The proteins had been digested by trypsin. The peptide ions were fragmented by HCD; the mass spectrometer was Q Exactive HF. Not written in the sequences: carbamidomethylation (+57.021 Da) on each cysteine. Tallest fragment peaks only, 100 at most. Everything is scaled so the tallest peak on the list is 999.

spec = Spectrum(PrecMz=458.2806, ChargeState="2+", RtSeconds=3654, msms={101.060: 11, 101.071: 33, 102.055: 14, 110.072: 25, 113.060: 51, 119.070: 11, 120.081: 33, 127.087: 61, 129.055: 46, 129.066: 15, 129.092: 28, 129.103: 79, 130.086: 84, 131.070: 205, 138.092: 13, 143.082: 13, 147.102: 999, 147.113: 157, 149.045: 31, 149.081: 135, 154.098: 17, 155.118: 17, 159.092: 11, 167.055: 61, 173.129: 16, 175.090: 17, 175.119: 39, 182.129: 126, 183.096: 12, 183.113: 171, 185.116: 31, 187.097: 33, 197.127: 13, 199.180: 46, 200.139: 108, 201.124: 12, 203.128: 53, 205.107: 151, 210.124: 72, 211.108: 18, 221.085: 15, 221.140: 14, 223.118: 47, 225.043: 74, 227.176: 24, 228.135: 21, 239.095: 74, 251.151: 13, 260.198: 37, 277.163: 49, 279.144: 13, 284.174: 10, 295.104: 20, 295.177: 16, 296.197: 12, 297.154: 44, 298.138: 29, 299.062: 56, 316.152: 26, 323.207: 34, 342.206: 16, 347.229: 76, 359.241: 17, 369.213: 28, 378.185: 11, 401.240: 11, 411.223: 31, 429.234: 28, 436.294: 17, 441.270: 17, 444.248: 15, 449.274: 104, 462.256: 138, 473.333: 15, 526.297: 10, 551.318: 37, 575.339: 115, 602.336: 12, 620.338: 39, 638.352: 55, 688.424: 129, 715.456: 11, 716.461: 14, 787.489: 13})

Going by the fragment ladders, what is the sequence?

The neutral mass of the precursor (m/z 458.2806, 2+) is 914.547 Da.

Here is the y series, read from the C-terminus and starting from water plus a proton (19.018):
y1 147.113: +128.095 = K
y2 260.198: +113.085 = L/I
y3 347.229: +87.031 = S
y4 462.256: +115.027 = D
y5 575.339: +113.083 = L/I
y6 688.424: +113.085 = L/I
y7 787.489: +99.065 = V
What is left from the last y ion to MH+: 128.06 = Q

The spectrum matches QVLLDSIK, whose calculated mass is 914.544 Da. Note that the steps do not separate L from I.

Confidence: 99%
Ions assigned:
- y1+, 147.11
- y4+, 462.26
- y6+, 688.42
- y5+, 575.34
- a2+, 200.14
- parent-H2O++, 449.27
- y1-NH3+, 130.09
- y1-H2O+, 129.10
- y3+, 347.23
- b2-H2O+, 210.12
- b6-H2O+, 638.35
- y4-NH3++, 223.12
- b5-H2O+, 551.32
- y2+, 260.20
- b3-H2O+, 323.21
- a1+, 101.07
- internal-LDS-H2O, 298.14
- internal-LLDS, 429.23
- internal-LDS, 316.15
- b2+, 228.14
- b2-NH3+, 211.11
- internal-VLLD, 441.27
- b4-H2O+, 436.29
- y4-H2O+, 444.25
- y7+, 787.49